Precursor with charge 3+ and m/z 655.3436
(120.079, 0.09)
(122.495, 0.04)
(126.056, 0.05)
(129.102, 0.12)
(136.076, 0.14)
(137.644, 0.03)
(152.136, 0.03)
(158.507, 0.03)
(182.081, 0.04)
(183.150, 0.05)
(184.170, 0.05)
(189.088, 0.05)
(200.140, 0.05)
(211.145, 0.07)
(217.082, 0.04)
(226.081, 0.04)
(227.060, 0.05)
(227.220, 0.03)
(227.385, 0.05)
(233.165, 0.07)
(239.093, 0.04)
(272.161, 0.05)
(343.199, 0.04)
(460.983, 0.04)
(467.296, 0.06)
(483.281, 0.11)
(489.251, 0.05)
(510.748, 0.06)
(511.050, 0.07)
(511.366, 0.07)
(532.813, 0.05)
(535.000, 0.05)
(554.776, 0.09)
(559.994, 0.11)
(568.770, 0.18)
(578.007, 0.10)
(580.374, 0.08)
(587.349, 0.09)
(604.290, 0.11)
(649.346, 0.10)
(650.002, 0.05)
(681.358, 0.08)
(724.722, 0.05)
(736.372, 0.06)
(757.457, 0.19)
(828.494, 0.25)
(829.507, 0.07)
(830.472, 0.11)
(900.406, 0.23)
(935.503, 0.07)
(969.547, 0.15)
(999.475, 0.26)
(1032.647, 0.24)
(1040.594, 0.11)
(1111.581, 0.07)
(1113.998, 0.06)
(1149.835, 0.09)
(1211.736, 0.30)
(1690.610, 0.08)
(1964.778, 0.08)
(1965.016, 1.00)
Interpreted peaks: 587.35 y5, 757.46 y7 +GL, 828.49 y8 +A, 483.28 y9^2 +H, 532.81 y10^2 +V, 900.41 b7, 999.48 b8 +V, 568.77 b9^2 +H, 604.29 b10^2 +A, 343.20 a3, 649.35 precursor-H2O^3
Call: EQLRDEEVHAGLGELLR, 90%
Calculated monoisotopic mass: 1963.0123 Da; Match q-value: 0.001

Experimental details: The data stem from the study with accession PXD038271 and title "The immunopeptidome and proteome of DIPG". Sample: Homo sapiens. Immunopeptidomics of patient-derived diffuse intrinsic pontine glioma (DIPG) cell lines to find HLA class I-presented peptide targets for immunotherapy. Four HLA-A*02:01-positive cell lines were lysed and HLA complexes captured sequentially, first with the anti-HLA-A2 antibody BB7.2, then with the pan class I antibody W6/32, giving one run per antibody per line. Sample conditions: strain: SU-DIPG35; material: cultured cells; health: diffuse intrinsic pontine glioma; medium: tumor stem medium; extract: HLA-A2 peptide pull-down (BB7.2); method: Q Exactive Plus, nanoLC-MS/MS DDA. Sample preparation did not include digestion with a protease.